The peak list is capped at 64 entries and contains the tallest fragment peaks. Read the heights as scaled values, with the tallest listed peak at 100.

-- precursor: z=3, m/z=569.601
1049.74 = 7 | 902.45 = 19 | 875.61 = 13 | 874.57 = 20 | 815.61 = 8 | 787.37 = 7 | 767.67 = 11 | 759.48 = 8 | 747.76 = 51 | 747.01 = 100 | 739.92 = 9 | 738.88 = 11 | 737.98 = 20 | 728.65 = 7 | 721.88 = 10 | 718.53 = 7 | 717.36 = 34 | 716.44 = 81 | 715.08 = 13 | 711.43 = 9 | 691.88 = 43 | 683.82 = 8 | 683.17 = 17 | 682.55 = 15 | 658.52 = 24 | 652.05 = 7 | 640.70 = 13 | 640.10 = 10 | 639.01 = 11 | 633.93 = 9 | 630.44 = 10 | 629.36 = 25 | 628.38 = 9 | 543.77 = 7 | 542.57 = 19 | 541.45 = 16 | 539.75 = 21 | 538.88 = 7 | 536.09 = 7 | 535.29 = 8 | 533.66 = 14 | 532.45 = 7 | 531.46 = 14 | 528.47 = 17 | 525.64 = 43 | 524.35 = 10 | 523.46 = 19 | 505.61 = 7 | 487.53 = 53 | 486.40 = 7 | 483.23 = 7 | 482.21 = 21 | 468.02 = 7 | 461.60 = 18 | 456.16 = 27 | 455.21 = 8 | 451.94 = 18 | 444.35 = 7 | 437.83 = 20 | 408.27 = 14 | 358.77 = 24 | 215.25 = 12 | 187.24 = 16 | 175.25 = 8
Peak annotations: 175.25 y1; 187.24 a2; 215.25 b2; 358.77 y5(2+); 408.27 y6(2+); 437.83 b9-H2O(2+); 451.94 y7(2+); 482.21 y3; 483.23 y3 M+1; 487.53 b10-H2O(2+); 525.64 y8(2+); 539.75 b11(2+); 629.36 y4; 630.44 y4 M+1; 658.52 b7; 711.43 y12(2+); 716.44 y5; 717.36 y5 M+1; 747.01 y13(2+); 815.61 y6; 874.57 b9-H2O; 875.61 b9-H2O M+1; 902.45 y7; 1049.74 y8
Putative peptide: TIADSAVFSVSM[Oxidation]C[Carbamidomethyl]FR
Match confidence: 99%
Chemical formula: C73H115N19O24S2
Theoretical neutral mass: 1705.7804 Da
Source protein: Alpha-2-macroglobulin like 1 (A2ML1, A0A8V0ZQ48)
Residues: 124-138

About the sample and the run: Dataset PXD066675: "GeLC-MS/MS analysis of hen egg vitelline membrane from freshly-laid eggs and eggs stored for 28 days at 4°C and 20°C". Sample organism: Gallus gallus. The sample: strain: Lohmann Tradition laying hens; material: egg vitelline membrane; time: 0 days (freshly laid); treatment: none (freshly laid). Proteins were subjected to digestion with trypsin. Instrument of acquisition: LTQ Orbitrap Velos. Expect fragment mass errors of up to 0.5 m/z.